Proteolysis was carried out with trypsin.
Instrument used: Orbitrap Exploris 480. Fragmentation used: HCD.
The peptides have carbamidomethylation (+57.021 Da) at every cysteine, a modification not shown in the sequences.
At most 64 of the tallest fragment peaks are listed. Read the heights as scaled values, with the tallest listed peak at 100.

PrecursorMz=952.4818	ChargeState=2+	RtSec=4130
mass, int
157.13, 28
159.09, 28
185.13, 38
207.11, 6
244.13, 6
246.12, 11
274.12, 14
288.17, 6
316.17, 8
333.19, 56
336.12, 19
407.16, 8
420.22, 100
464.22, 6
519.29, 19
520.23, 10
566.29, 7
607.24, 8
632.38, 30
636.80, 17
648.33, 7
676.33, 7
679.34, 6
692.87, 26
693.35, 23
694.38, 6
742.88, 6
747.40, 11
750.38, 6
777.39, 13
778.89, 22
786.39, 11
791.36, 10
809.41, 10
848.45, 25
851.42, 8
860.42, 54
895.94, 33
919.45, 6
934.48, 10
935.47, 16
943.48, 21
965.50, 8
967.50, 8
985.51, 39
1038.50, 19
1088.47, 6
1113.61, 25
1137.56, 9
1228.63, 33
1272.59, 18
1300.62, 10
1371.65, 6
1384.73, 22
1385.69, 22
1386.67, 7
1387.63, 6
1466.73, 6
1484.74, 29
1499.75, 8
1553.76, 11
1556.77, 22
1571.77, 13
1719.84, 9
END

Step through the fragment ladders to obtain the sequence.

Neutral precursor mass: 1902.949 Da, from m/z 952.4818 at charge 2+.

y series from the C-terminal end, starting value H2O + H+ (19.018):
y2 333.19: +314.17 = possibly K + W
y3 420.22: +87.03 = S
y4 519.29: +99.07 = V
y5 632.38: +113.09 = L/I
y6 747.40: +115.02 = D
y7 848.45: +101.05 = T
y8 985.51: +137.06 = H
y9 1113.61: +128.10 = K
y10 1228.63: +115.02 = D
y ion 1384.73: +156.10 = possibly R, or G + V
y ion 1499.75: +115.02 = D
y ion 1556.77: +57.02 = G
y ion 1719.84: +163.07 = Y
Whole peptide (MH+) minus the last y ion: 184.12 = possibly A + L/I

The b ladder begins at 1.007 (a proton) and is read from the N-terminus:
b2 185.13: +184.12 = possibly A + L/I
b ion 676.33: +491.20 = a gap, not read here
b ion 791.36: +115.03 = D
b ion 919.45: +128.09 = K
b ion 1272.59: +353.14 = a gap, not read here
b ion 1484.74: +212.15 = possibly L/I + V
b ion 1571.77: +87.03 = S
What remains between the final b ion and the whole peptide (MH+, less water)? 314.18 = possibly K + W

Sequence with mass gaps: [gap 184.12]YGD[gap 156.10]DKHTDLVS[gap 314.17]. L = Leu or Ile.

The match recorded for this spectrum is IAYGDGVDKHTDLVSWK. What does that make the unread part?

184.12 = IA (calculated 184.121)
156.10 = GV (calculated 156.090)
314.17 = WK (calculated 314.174)
The peptide's calculated mass is 1902.948 Da.

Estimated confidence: almost certain, 99%
Peaks accounted for:
420.22,y3
333.19,y2
860.42,y15²⁺
985.51,y8
185.13,b2
895.94,y16²⁺
1228.63,y10
632.38,y5
1484.74,b14
159.09,imm(W)
157.13,a2
692.87,y12²⁺
1113.61,y9
848.45,y7
1384.73,y12
1556.77,y14
778.89,y14²⁺
943.48,p-H2O²⁺
519.29,y4
336.12,int. YGD
1038.50,b10-H2O
1272.59,b12
636.80,b12²⁺
274.12,int. SW
1571.77,b15
777.39,b15-H2O²⁺
747.40,y6
786.39,b15²⁺
246.12,int. SW-CO
1553.76,b15-H2O
791.36,b8
1719.84,y15
407.16,int. AYGD
851.42,y15-H2O²⁺
1499.75,y13
967.50,y8-H2O
316.17,y2-NH3
648.33,a7
676.33,b7
1466.73,b14-H2O
742.88,b14²⁺
244.13,int. DK
750.38,y13²⁺
919.45,b9